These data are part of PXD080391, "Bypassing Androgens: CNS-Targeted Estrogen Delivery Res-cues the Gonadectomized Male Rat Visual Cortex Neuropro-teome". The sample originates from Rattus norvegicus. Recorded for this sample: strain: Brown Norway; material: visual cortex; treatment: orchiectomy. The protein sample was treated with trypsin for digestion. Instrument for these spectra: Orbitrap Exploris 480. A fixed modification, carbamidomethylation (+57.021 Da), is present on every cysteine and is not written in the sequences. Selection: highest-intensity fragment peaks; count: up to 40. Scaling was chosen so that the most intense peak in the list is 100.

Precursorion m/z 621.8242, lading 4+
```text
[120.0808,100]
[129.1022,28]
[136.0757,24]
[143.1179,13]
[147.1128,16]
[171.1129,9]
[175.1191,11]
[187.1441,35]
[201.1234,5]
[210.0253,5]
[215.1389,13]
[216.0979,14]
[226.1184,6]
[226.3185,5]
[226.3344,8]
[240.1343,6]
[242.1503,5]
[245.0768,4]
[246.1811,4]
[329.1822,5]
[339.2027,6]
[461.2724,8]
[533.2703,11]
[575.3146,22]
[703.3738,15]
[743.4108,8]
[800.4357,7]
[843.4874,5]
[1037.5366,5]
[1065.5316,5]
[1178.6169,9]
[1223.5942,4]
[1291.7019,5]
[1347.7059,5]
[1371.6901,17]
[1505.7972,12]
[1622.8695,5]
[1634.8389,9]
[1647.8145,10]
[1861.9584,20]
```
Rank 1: LGIQTDDKGHILVDEFQNTNVK
Confidence: 0.99
PTMs: none; Chemical formula: C108H174N30O37; Share of listed intensity explained: 59%; Bonds covered: 11 of 21; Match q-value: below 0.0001; Source protein: Glutathione reductase (Gsr, P70619); Species: Rattus norvegicus; Precursor neutral mass: 2483.268 Da; Order not shown by the fragments: L1-G2, I3-H10, V13-D14, T19-N20
Peaks accounted for:
147.1128 → y1
246.1811 → y2
461.2724 → y4
575.3146 → y5
703.3738 → y6
171.1129 → b2
1065.5316 → b10
533.2703 → b10(2+)
1178.6169 → b11
1291.7019 → b12
1505.7972 → b14
1634.8389 → b15
129.1022 → y1-H2O
143.1179 → a2
1037.5366 → a10
216.0979 → internal NT
242.1503 → internal IQ
245.0768 → internal DE
120.0808 → immonium F